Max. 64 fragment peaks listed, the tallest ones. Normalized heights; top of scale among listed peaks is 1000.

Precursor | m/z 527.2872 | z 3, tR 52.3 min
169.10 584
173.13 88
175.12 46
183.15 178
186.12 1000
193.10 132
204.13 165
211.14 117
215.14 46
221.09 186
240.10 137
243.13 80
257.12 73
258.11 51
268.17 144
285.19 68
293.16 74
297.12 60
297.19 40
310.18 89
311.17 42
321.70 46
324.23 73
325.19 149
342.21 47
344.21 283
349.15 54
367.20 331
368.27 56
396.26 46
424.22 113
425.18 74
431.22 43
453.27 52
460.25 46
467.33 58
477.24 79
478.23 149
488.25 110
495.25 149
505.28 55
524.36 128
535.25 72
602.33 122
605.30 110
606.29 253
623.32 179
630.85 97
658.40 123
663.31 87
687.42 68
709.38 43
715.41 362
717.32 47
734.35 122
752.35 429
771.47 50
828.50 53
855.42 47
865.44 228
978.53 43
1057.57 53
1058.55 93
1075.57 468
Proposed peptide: YGVK[Carbamidomethyl]PILEQQGYK
Confidence: very likely, 85%
Alternatives: something else, long shot, 15%
Modifications: carbamidomethylation on K4
Molecular formula: C73H114N18O21
Error: -0.5 ppm
Explained intensity: 59%
Organism: Cupriavidus metallidurans
Neutral mass: 1578.840 Da
Peak annotations:
* 310.18 = y2
* 367.20 = y3
* 495.25 = y4
* 623.32 = y5
* 752.35 = y6
* 865.44 = y7
* 978.53 = y8
* 1075.57 = y9
* 630.85 = y10^2+
* 221.09 = b2
* 505.28 = b4
* 602.33 = b5
* 715.41 = b6
* 828.50 = b7
* 477.24 = y4-H2O
* 478.23 = y4-NH3
* 606.29 = y5-NH3
* 734.35 = y6-H2O
* 424.22 = y7-H2O^2+
* 1057.57 = y9-H2O
* 1058.55 = y9-NH3
* 488.25 = b4-NH3
* 293.16 = b5-NH3^2+
* 193.10 = a2
* 687.42 = a6
* 183.15 = internal-PI-CO
* 211.14 = internal-PI
* 215.14 = internal-LE-CO
* 240.10 = internal-EQ-H2O
* 243.13 = internal-LE
* 257.12 = internal-QQ
* 258.11 = internal-EQ
* 285.19 = internal-VK[Carbamidomethyl]
* 324.23 = internal-PIL
* 342.21 = internal-GVK[Carbamidomethyl]
* 349.15 = internal-QGY
* 396.26 = internal-K[Carbamidomethyl]PI
* 453.27 = internal-PILE
* 709.38 = internal-PILEQQ

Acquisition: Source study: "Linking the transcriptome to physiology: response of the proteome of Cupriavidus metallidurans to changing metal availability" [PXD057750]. This one is from Cupriavidus metallidurans CH34. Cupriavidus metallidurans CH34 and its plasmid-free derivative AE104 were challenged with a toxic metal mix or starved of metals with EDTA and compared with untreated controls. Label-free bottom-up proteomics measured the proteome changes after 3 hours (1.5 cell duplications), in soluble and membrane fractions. Recorded for this sample: medium: Tris-buffered mineral salt medium with sodium gluconate. Cleavage enzyme: trypsin. Instrument used: Orbitrap Exploris 480. Fragmentation used: HCD.